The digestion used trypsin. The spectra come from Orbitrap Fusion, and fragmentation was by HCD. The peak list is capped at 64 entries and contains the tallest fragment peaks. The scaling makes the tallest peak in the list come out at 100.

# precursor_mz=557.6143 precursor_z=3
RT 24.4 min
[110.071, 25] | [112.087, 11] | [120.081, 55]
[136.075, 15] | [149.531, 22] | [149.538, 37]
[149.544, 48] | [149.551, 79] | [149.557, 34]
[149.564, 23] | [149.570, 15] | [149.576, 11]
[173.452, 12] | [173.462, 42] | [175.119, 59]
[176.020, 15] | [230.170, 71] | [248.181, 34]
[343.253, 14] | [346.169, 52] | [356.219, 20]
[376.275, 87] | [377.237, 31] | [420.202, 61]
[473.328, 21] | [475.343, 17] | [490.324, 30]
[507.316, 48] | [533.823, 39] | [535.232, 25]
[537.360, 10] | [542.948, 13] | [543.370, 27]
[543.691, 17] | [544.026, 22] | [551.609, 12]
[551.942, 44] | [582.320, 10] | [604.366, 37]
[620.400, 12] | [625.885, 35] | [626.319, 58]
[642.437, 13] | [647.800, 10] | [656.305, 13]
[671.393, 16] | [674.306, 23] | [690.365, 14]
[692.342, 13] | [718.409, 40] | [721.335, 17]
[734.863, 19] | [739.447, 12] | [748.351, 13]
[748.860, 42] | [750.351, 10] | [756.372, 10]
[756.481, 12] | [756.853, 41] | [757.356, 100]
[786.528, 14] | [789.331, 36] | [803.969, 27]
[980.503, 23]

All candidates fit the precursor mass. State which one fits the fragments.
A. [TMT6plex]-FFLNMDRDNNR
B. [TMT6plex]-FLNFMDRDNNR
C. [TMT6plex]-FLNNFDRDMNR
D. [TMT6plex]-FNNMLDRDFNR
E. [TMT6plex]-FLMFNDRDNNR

Select C ([TMT6plex]-FLNNFDRDMNR). Matched b and y ions: 4 for A, 6 for B, 12 for C, 4 for D and 5 for E.

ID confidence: high, 99%
Peak identities: 112.087 [immonium R-17]; 120.081 [immonium F]; 175.119 [y1]; 230.170 [intact tag]; 346.169 [y5^2+]; 377.237 [b1]; 420.202 [y3]; 490.324 [b2]; 535.232 [y4]; 551.609 [p-18^3+]; 551.942 [p-17^3+]; 604.366 [b3]; 626.319 [b8^2+]; 647.800 [y10^2+]; 674.306 [y5-17]; 718.409 [b4]; 748.860 [b10^2+]; 789.331 [y6-17]; 980.503 [b6]